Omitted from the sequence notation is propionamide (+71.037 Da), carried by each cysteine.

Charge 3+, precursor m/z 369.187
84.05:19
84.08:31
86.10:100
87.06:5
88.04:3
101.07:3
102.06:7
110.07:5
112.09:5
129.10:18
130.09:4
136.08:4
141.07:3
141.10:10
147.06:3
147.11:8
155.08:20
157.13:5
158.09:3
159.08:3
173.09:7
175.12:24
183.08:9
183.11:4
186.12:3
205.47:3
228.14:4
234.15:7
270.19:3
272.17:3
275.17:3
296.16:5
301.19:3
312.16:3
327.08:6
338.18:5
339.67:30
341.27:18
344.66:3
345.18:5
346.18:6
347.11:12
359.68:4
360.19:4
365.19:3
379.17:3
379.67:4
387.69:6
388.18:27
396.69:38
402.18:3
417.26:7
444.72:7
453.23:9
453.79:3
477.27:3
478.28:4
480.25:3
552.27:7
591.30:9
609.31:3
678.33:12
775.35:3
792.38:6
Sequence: EALNSCNKR [near certain]
Chemical formula: C43H76N16O16S
Monoisotopic mass: 1104.5346 Da
Explained intensity: 63%
Cleavages seen: 6 of 8
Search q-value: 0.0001
Protein match: Nucleolin (NCL, P19338)
Organism: Homo sapiens
Measured neutral mass: 1104.539 Da
Order taken from the database: E1-A2, N7-K8
What each peak is:
- imm. E-H2O, 84.05
- imm. K-NH3, 84.08
- imm. L/I, 86.10
- imm. N, 87.06
- a1, 102.06
- imm. R-NH3, 112.09
- y1-NH3, 158.09
- a2, 173.09
- y1, 175.12
- b2-H2O, 183.08
- LN internal, 228.14
- y4++, 296.16
- y5++, 339.67
- y6-H2O++, 387.69
- y6-NH3++, 388.18
- y6++, 396.69
- y3, 417.26
- y7-NH3++, 444.72
- y7++, 453.23
- y4, 591.30
- y5, 678.33
- y6-NH3, 775.35
- y6, 792.38

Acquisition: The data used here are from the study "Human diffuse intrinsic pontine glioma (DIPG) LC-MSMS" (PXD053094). The specimen is from Homo sapiens. The sample: material: anti-Flag immunoprecipitate from whole-cell lysate; extract: Flag affinity pull-down, SDS-PAGE gel bands. The protease used was trypsin. Acquired on Q Exactive HF with HCD.